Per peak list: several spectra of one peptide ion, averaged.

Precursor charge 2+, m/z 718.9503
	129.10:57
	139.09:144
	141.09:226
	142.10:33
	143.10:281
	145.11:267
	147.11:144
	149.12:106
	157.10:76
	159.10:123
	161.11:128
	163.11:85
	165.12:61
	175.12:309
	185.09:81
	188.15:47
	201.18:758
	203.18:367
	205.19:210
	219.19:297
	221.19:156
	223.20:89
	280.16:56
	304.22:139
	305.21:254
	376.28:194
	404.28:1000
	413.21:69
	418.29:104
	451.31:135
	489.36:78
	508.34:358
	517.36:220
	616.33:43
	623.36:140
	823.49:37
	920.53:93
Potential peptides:
#1 (itraq8)-VLPSLN(deam)GK(itraq8) (0.99)
Modified residues: an iTRAQ 8-plex tag on the N-terminus, deamidation on N6 and an iTRAQ 8-plex tag on K8
Chemical formula: C51[13C]14H113N15[15N]2O18
Calculated mass: 1435.8860 Da
Explained intensity: 36%
Organism: Arabidopsis thaliana
Residues the ladder does not order: P3-L5
Fragment matches:
m/z 451.31: y1
m/z 508.34: y2
m/z 623.36: y3
m/z 920.53: y6
m/z 404.28: b1
m/z 517.36: b2
m/z 376.28: a1
m/z 489.36: a2
m/z 413.21: internal PSLN(deam)
m/z 305.21: tag ion

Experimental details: The sample originates from Arabidopsis thaliana. Fragmentation type: HCD.